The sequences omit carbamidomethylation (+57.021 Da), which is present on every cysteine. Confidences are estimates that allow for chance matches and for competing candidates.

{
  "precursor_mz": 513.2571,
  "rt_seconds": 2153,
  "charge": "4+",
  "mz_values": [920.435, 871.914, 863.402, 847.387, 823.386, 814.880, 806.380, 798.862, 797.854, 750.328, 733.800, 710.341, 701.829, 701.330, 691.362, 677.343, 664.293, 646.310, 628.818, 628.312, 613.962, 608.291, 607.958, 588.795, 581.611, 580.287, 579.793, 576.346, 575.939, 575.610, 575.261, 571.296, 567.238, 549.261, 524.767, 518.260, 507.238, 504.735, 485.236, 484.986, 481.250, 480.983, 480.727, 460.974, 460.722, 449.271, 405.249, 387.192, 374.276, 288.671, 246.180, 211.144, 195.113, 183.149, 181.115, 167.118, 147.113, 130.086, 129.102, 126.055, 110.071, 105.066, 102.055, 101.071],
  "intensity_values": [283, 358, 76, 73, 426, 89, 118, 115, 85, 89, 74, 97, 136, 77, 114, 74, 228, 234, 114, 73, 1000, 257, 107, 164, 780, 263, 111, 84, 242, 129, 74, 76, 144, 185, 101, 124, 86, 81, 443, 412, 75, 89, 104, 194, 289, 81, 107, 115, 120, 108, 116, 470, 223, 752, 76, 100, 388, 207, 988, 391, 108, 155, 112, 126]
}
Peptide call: LPPPPEQDQKNDDSDKVK
Probability correct: 99%
Modifications: none | Theoretical neutral mass: 2049.0015 Da | Mass error: -1.1 ppm | Cleavages seen: 14 of 17 | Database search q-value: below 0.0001 | Order taken from the database: P5-E6, N11-D12, S14-D15
What each peak is:
- 101.071: immonium Q
- 102.055: immonium E
- 129.102: y1-18
- 130.086: y1-17
- 147.113: y1
- 167.118: internal-PP-28
- 183.149: a2
- 195.113: internal-PP
- 211.144: b2
- 246.180: y2
- 288.671: y5(2+)
- 374.276: y3
- 405.249: b4
- 460.722: y8(2+)
- 484.986: y17(4+)
- 485.236: y17(4+) iso1
- 518.260: internal-PPPPE
- 524.767: y9(2+)
- 549.261: y14(3+)
- 567.238: internal-PPEQD
- 579.793: y10-18(2+)
- 580.287: y10-17(2+)
- 581.611: y15(3+)
- 588.795: y10(2+)
- 613.962: y16(3+)
- 646.310: y11(2+)
- 664.293: internal-PPPEQD
- 691.362: y6
- 701.330: y12-18(2+)
- 701.829: y12-17(2+)
- 710.341: y12(2+)
- 814.880: y14-17(2+)
- 823.386: y14(2+)
- 863.402: y15-17(2+)
- 871.914: y15(2+)
- 920.435: y8

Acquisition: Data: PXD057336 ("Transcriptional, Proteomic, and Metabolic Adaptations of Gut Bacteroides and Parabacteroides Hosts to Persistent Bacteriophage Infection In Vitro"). Digested with trypsin. Mass spectrometer Orbitrap Exploris 480, fragmentation HCD.